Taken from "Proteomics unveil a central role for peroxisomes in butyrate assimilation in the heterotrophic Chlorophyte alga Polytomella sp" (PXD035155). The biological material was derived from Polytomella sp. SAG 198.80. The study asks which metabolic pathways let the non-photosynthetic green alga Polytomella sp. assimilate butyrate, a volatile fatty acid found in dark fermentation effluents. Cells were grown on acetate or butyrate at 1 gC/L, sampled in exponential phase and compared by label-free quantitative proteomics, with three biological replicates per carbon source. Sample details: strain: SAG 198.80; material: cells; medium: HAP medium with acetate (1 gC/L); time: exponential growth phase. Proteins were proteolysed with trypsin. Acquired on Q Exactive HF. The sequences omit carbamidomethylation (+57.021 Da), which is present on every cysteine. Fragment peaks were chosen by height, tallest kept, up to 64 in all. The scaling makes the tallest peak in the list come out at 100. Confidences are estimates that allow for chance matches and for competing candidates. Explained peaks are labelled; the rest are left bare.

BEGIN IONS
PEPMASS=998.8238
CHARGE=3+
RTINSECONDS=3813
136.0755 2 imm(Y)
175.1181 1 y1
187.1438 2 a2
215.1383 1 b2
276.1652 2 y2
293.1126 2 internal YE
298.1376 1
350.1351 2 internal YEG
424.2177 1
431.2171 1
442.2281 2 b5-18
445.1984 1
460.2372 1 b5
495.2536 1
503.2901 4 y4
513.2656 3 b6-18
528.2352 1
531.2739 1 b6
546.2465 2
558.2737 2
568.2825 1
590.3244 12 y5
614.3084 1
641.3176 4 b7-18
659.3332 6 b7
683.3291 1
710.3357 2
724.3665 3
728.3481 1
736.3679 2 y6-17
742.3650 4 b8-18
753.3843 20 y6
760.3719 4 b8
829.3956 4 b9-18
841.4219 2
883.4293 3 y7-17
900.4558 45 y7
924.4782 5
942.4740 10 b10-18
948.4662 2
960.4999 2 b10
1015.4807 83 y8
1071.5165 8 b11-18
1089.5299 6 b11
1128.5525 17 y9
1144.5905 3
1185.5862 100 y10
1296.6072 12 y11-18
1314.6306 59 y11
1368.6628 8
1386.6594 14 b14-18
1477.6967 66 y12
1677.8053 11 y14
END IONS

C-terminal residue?
R (arginine).

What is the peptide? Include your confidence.
TLSSAAQTSIELDSLYEGIDFYSNITR
Estimated confidence: 0.99

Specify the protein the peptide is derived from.
Heat shock protein 70 (PPAR00522_LOCUS20718, A0A7S0YS78, Polytomella parva), residues 279 to 305 (other genes whose proteins hold it: 1).

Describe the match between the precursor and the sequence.
The calculated m/z comes out at 998.8241, for an error of -0.3 ppm.

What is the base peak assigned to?
For m/z 1185.5862, the assignment is y10: the last 10 residues (GIDFYSNITR), charge 1+.